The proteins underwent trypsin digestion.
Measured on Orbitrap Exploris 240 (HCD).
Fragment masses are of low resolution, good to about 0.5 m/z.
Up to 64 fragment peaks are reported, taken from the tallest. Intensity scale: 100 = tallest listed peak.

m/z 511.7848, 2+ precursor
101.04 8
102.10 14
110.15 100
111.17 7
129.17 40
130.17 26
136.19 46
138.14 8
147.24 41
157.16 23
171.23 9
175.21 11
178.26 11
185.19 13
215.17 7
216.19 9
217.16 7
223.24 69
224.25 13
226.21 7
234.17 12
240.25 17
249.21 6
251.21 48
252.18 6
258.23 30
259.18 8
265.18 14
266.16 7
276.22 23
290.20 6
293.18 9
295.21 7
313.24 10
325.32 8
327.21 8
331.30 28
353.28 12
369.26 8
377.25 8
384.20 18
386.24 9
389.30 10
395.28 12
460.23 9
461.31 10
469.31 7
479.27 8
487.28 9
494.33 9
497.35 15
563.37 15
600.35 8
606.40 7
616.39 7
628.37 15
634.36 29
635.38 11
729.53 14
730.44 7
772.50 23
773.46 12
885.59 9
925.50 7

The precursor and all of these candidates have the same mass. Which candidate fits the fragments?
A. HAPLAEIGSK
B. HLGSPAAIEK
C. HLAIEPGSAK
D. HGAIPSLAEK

HLGSPAAIEK (B). Ion matches (b and y): 4 for A, 13 for B, 6 for C and 6 for D.

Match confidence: confident
Identified fragments: {"129.17": "y1-H2O", "147.24": "y1", "223.24": "a2", "251.21": "b2", "258.23": "y2-H2O", "276.22": "y2", "290.20": "b3-H2O", "377.25": "b4-H2O", "389.30": "y3", "395.28": "b4", "460.23": "y4", "563.37": "b6", "606.40": "a7", "616.39": "b7-H2O", "628.37": "y6", "634.36": "b7", "635.38": "b7 M+1", "729.53": "b8-H2O", "730.44": "b8-H2O M+1", "772.50": "y8", "773.46": "y8 M+1", "885.59": "y9"}